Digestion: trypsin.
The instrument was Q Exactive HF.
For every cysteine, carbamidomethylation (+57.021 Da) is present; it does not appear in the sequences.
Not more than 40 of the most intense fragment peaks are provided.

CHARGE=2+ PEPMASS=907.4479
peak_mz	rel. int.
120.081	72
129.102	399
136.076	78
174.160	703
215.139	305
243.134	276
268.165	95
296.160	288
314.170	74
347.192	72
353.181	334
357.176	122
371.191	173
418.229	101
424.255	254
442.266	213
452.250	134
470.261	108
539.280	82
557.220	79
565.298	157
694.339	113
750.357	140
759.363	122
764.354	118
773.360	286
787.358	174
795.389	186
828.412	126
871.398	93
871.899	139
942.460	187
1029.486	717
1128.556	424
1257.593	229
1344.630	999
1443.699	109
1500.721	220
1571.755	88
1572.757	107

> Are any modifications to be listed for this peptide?
Negative.

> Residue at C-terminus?
Lysine [K].

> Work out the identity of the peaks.
347.192 -> y3; 418.229 -> y4; 565.298 -> y5; 694.339 -> y6; 795.389 -> y7; 942.460 -> y8; 1029.486 -> y9; 1128.556 -> y10; 1257.593 -> y11; 1344.630 -> y12; 1443.699 -> y13; 1500.721 -> y14; 1571.755 -> y15; 243.134 -> b2; 314.170 -> b3; 371.191 -> b4; 470.261 -> b5; 129.102 -> y1-H2O; 296.160 -> b3-H2O; 353.181 -> b4-H2O; 452.250 -> b5-H2O; 539.280 -> b6-H2O; 215.139 -> a2; 442.266 -> a5; 120.081 -> imm. F; 1572.757 -> y15 M+1

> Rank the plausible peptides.
ELAGVSEVSFTEFAAEK
Conf.: 99%
Competing matches: none found